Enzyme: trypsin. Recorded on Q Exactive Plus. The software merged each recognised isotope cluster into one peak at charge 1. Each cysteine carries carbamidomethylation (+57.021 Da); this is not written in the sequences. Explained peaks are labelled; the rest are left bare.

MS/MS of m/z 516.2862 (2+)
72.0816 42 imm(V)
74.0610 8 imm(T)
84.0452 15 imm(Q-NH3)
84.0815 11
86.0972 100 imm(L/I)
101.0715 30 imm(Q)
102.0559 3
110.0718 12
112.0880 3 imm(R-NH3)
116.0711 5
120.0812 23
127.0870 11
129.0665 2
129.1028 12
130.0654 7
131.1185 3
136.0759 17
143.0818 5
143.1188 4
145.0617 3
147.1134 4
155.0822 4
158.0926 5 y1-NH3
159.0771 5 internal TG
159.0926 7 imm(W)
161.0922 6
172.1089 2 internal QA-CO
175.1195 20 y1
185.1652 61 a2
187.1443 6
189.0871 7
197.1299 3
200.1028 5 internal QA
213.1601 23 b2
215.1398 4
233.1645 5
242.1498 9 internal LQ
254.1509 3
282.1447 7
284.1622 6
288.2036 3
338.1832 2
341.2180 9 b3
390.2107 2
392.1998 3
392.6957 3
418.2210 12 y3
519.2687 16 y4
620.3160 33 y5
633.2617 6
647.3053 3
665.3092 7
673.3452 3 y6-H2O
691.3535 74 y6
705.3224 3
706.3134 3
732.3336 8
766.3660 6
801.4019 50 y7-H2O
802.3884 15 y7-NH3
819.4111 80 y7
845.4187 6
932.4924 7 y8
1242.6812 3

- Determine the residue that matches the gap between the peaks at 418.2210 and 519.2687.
  Taking the difference yields 101.0477, in agreement with threonine (T), residue mass 101.0477.

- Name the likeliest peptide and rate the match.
  VLQATTGWR
Conf.: very high, 99%

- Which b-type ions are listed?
  b2 and b3.

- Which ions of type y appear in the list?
  y1, y3, y4, y5, y6, y7 and y8.

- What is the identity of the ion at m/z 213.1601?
  The ion at m/z 213.1601 is b2, corresponding to the first 2 residues (VL), charge 1+.

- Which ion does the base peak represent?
  m/z 86.0972 is labelled imm(L/I), which refers to the immonium ion of leucine or isoleucine.